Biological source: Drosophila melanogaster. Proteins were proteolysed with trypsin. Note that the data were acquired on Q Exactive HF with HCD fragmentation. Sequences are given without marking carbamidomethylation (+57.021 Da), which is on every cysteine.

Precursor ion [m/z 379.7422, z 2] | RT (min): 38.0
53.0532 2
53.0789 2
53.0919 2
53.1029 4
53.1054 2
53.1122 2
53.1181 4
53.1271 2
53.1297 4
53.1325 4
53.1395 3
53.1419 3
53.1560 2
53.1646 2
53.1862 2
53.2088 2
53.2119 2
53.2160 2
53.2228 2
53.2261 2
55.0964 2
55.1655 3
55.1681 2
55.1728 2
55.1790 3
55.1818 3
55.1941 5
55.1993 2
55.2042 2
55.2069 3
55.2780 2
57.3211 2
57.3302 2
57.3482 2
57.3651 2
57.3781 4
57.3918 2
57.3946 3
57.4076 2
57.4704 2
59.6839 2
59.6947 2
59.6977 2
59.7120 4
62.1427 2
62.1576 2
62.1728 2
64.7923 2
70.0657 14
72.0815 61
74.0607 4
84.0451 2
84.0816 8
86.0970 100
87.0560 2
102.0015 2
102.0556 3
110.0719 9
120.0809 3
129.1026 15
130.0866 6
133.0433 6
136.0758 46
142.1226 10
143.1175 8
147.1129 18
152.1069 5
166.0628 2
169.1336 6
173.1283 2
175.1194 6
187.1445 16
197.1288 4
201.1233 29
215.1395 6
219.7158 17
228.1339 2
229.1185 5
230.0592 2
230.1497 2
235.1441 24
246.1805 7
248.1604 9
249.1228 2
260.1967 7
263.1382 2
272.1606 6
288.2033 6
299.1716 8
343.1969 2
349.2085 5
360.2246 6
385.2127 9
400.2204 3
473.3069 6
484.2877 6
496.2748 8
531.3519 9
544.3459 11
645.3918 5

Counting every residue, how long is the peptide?
It has 7 residues.

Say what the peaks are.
[(147.1129, "y1 +K"), (246.1805, "y2 +V"), (360.2246, "y3 +N"), (473.3069, "y4 +L"), (544.3459, "y5 +A"), (645.3918, "y6 +T"), (215.1395, "b2 +LT"), (129.1026, "y1-H2O"), (130.0866, "y1-NH3"), (343.1969, "y3-NH3"), (197.1288, "b2-H2O"), (496.2748, "b5-NH3"), (187.1445, "a2"), (299.1716, "internal-ALN"), (400.2204, "internal-TALN"), (72.0815, "Imm-V"), (74.0607, "Imm-T"), (84.0816, "Imm-K-NH3"), (86.0970, "Imm-L/I"), (87.0560, "Imm-N")]

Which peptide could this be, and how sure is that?
LTALNVK - confident, 99%

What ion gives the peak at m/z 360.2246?
Ion y3 is the peak at m/z 360.2246: the last 3 residues (NVK), charge 1+.